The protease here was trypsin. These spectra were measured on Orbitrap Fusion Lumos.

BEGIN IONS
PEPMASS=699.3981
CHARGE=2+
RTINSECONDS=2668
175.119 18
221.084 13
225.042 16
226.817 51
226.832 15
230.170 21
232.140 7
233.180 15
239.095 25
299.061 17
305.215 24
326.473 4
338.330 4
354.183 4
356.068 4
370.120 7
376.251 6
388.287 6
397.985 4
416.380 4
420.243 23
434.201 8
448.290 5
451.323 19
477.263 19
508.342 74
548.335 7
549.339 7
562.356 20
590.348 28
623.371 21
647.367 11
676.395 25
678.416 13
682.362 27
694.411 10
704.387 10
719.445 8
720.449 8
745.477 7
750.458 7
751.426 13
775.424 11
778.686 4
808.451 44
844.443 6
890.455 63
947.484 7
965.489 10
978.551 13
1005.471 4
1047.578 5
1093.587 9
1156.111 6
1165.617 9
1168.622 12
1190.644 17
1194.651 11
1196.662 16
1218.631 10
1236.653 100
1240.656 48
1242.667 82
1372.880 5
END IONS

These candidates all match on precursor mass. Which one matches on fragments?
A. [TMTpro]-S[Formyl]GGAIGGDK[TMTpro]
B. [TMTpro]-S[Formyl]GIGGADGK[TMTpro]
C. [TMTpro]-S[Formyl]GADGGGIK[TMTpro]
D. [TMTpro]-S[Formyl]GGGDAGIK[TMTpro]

Chosen: B ([TMTpro]-S[Formyl]GIGGADGK[TMTpro]). Matched ions (b and y): 7 for A, 15 for B, 5 for C and 5 for D.

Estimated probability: 90%
Assignments: {"305.215": "tag ion", "420.243": "b1", "451.323": "y1", "477.263": "b2", "508.342": "y2", "562.356": "a3", "590.348": "b3", "623.371": "y3", "647.367": "b4", "676.395": "y4-H2O", "694.411": "y4", "704.387": "b5", "751.426": "y5", "775.424": "b6", "808.451": "y6", "890.455": "b7", "947.484": "b8", "978.551": "y8"}